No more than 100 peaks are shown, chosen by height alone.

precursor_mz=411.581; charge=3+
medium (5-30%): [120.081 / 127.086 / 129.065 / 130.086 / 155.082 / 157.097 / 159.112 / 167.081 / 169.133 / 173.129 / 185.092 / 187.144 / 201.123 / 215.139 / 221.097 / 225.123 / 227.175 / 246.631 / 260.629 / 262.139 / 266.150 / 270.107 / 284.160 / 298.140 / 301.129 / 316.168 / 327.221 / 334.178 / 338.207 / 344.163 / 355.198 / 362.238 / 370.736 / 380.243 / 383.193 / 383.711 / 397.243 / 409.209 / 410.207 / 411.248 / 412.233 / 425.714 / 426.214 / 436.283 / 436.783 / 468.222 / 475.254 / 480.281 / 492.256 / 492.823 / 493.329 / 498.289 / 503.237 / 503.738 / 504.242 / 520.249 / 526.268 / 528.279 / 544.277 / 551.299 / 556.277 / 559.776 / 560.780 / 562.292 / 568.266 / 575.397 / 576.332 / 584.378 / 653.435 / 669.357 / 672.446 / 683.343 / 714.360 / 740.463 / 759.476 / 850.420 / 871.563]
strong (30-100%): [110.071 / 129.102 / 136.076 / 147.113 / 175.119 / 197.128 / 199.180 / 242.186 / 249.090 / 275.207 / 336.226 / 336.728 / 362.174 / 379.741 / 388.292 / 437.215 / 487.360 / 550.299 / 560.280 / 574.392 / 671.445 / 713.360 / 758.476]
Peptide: M[+15.9949]TLISPSVLKK
Confidence: secure, 99%
Elemental formula: C55H101N13O16S; Theoretical neutral mass: 1231.7210 Da; Share of listed intensity explained: 60%; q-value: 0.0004; Observed mass: 1231.721 Da; Order not shown by the fragments: M1-T2
Fragment annotation:
| m/z | ion |
|---|---|
| 129.102 | y1-H2O |
| 130.086 | y1-NH3 |
| 147.113 | y1 |
| 173.129 | internal IS-CO |
| 185.092 | b2-CH4SO |
| 187.144 | internal TL-CO |
| 197.128 | internal TL-H2O |
| 199.180 | internal LI-CO |
| 201.123 | internal IS |
| 215.139 | internal TL |
| 221.097 | a2 |
| 227.175 | internal LI |
| 242.186 | internal LK |
| 249.090 | b2 |
| 266.150 | internal PSV-H2O |
| 275.207 | y2 |
| 284.160 | internal PSV |
| 327.221 | y6-H2O++ |
| 334.178 | a3 |
| 336.226 | y6++ |
| 336.728 | y6++ isotope |
| 344.163 | b3-H2O |
| 362.174 | b3 |
| 370.736 | y7-H2O++ |
| 379.741 | y7++ |
| 380.243 | y7++ isotope |
| 388.292 | y3 |
| 397.243 | internal PSVL |
| 436.283 | y8++ |
| 436.783 | y8++ isotope |
| 475.254 | b4 |
| 487.360 | y4 |
| 492.823 | y9++ |
| 493.329 | y9++ isotope |
| 498.289 | b5-CH4SO |
| 544.277 | b5-H2O |
| 562.292 | b5 |
| 574.392 | y5 |
| 575.397 | y5 isotope |
| 653.435 | y6-H2O |
| 671.445 | y6 |
| 672.446 | y6 isotope |
| 740.463 | y7-H2O |
| 758.476 | y7 |
| 759.476 | y7 isotope |
| 871.563 | y8 |

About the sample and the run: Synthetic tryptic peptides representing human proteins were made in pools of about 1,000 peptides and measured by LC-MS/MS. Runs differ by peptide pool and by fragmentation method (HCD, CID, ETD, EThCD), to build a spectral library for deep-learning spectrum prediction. Fragmentation: HCD; instrument: Orbitrap Fusion ETD. These are synthetic peptides, not a digest.